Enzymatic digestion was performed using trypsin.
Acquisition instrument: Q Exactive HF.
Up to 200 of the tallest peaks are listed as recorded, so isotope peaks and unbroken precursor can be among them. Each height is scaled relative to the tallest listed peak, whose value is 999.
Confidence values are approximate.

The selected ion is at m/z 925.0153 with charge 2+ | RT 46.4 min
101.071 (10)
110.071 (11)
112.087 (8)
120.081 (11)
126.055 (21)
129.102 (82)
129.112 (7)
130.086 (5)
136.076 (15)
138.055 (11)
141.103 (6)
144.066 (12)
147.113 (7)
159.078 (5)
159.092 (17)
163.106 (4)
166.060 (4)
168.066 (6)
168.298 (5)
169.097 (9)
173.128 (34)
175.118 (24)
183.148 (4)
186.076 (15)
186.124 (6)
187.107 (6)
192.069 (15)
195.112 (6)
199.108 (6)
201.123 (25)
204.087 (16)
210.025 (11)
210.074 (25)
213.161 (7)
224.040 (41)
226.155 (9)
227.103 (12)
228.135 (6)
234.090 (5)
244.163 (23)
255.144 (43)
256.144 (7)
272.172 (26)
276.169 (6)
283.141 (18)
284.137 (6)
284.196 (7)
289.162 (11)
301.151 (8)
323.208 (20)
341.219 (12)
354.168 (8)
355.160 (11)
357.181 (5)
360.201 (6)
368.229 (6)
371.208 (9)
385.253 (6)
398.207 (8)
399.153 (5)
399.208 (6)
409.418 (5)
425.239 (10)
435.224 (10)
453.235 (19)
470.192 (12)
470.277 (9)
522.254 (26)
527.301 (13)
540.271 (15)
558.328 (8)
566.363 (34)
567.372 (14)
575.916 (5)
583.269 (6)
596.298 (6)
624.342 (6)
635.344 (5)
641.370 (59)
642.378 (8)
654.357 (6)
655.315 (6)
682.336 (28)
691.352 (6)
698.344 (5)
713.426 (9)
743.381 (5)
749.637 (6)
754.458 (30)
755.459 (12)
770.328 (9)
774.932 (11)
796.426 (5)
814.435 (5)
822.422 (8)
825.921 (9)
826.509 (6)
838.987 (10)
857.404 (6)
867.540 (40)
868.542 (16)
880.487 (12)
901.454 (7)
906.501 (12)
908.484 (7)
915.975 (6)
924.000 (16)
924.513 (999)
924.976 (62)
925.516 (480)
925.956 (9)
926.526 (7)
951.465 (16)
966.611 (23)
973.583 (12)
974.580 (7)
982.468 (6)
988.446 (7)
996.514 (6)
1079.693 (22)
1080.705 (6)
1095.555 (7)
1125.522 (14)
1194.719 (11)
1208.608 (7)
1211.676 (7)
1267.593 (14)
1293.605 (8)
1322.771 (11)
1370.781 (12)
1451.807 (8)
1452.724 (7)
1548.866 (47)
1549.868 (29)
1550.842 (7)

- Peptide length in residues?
  The peptide has 17 residues.

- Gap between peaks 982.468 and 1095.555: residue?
  The match is leucine or isoleucine (L/I): gap 113.087, residue mass 113.084.

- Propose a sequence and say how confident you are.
  DGKPEQDLVILPALANR
Certainty: 0.99

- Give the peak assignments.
  * 101.071 = imm(Q)
* 112.087 = imm(R-NH3)
* 129.112 = imm(R)
* 175.118 = y1
* 283.141 = b3-H2O
* 289.162 = y2
* 301.151 = b3
* 355.160 = int PEQ
* 360.201 = y3
* 398.207 = b4
* 527.301 = y5-NH3
* 583.269 = int PEQDL
* 624.342 = y6-NH3
* 641.370 = y6
* 642.378 = y6 isotope
* 655.315 = b6
* 682.336 = int PEQDLV
* 754.458 = y7
* 755.459 = y7 isotope
* 770.328 = b7
* 774.932 = y14++
* 838.987 = y15++
* 867.540 = y8
* 868.542 = y8 isotope
* 966.611 = y9
* 982.468 = b9
* 1079.693 = y10
* 1080.705 = y10 isotope
* 1095.555 = b10
* 1194.719 = y11
* 1322.771 = y12
* 1451.807 = y13
* 1548.866 = y14
* 1549.868 = y14 isotope